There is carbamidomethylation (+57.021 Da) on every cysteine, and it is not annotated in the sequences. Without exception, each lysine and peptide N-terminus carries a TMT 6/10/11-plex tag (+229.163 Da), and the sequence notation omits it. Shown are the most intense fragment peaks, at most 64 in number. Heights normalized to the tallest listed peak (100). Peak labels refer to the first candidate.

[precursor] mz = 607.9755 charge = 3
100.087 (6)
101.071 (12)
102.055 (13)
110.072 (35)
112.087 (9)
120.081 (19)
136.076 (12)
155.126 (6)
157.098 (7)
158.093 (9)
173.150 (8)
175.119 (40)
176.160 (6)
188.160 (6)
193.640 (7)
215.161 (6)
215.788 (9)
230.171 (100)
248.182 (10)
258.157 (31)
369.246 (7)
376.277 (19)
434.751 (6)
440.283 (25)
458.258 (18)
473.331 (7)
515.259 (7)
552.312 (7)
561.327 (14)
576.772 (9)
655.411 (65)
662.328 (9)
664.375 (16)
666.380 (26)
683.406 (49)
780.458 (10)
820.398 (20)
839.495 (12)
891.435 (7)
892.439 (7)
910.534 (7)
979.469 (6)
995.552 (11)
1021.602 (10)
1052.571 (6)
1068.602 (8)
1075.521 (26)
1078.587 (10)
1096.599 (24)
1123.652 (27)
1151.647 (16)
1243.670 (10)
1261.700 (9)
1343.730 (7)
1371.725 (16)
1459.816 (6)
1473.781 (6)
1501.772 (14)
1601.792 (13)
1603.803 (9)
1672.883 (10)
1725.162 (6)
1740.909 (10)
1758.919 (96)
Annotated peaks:
175.119,y1 +R
193.640,b1^2 +R
683.406,b4 +APE
780.458,b5 +P
995.552,b8 +SAG
1096.599,b9 +T
1243.670,b10 +F
1371.725,b11 +Q
158.093,y1-17
258.157,y2-64
515.259,y4-64
662.328,y5-64
820.398,y7-64
891.435,y8-64
1075.521,y10-64
440.283,b2-17
666.380,b4-17
1078.587,b9-18
655.411,a4
1068.602,a9
1343.730,a11
101.071,immonium Q
102.055,immonium E
112.087,immonium R-17
120.081,immonium F
230.171,cleaved tag
892.439,y8-64 iso1
Rank 1: RAPEPSAGTFQEM[+15.9949]R - firm
Elemental formula: C74[13C]4H125N22[15N]O25S | Calculated mass: 1820.9042 Da | Error: +0.2 ppm | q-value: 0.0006 | Protein: Rho guanine nucleotide exchange factor 40 (ARHGEF40, Q8TER5) | Location: 910-923 | Stretches of unproven order: A2-E4, S6-G8, E12-M13

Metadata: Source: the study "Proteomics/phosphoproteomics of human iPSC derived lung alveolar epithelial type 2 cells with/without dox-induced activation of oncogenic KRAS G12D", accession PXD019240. Origin (species): Homo sapiens. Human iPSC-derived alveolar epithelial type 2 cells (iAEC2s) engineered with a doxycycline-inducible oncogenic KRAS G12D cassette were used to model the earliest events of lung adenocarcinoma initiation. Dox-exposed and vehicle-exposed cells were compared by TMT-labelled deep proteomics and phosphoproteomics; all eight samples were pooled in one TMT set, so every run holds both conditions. The sample: strain: iPSC line with NKX2-1 GFP and SFTPC tdTomato reporters; material: iPSC-derived alveolar epithelial type 2 cells; genotype: doxycycline-inducible KRAS G12D in AAVS1; extract: whole proteome; tmt mix: doxycycline vs vehicle. The protease here was trypsin. The instrument in this experiment was Q Exactive HF-X. Charge deconvolution was applied to those fragments whose charge was readable.